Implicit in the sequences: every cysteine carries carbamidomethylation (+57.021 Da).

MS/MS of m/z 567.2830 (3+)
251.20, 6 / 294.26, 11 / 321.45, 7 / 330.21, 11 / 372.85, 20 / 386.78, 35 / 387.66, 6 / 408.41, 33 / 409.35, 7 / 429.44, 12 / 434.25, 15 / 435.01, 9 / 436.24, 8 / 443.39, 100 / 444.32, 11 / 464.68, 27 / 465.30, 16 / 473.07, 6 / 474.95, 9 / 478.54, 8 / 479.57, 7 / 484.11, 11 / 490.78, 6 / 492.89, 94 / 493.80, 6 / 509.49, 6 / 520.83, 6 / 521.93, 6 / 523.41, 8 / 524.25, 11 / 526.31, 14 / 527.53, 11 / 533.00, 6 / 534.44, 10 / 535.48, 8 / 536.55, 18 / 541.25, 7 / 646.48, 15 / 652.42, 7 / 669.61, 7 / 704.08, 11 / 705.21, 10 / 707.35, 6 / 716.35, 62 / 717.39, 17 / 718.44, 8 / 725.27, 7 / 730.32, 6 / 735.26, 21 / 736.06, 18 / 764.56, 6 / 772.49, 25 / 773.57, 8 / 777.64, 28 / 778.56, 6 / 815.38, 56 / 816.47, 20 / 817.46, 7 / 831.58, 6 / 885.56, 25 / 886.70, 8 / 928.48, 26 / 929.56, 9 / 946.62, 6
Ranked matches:
1. LHHSSPILVCM(+15.99)DFK (99%)
Mods: oxidation on M11
Formula: C75H118N20O21S2
Error: +2.9 ppm
Intensity explained: 62%
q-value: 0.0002
Source protein: Zona pellucida binding protein 2 (ZPBP2, A0A8D0WSY1)
Residues whose order the peaks leave open: L1-H2, H3-P6, C10-M11
Fragment annotation: 251.20 b(2), 294.26 y(2), 330.21 b(6)++, 386.78 b(7)++, 408.41 y(6)++, 443.39 b(8)++, 464.68 y(7)++, 484.11 y(12)+++ or b(9)-H2O++, 492.89 b(9)++, 646.48 b(11)++, 704.08 b(12)++, 716.35 y(5), 717.39 y(5) isotope, 772.49 b(7), 773.57 b(7) isotope, 777.64 b(13)++, 815.38 y(6), 816.47 y(6) isotope, 885.56 b(8), 886.70 b(8) isotope, 928.48 y(7), 929.56 y(7) isotope

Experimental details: This sample is of Sus scrofa domesticus origin. The sample: strain: Pietrain; material: ejaculated spermatozoa; health: mature fertile; fraction: gel band 3; extract: SDS extraction, SDS-PAGE in-gel tryptic digest. Cleavage enzyme: trypsin. Run on LTQ Orbitrap Velos, fragmented with CID. The fragment scans are low resolution (about ±0.5 m/z).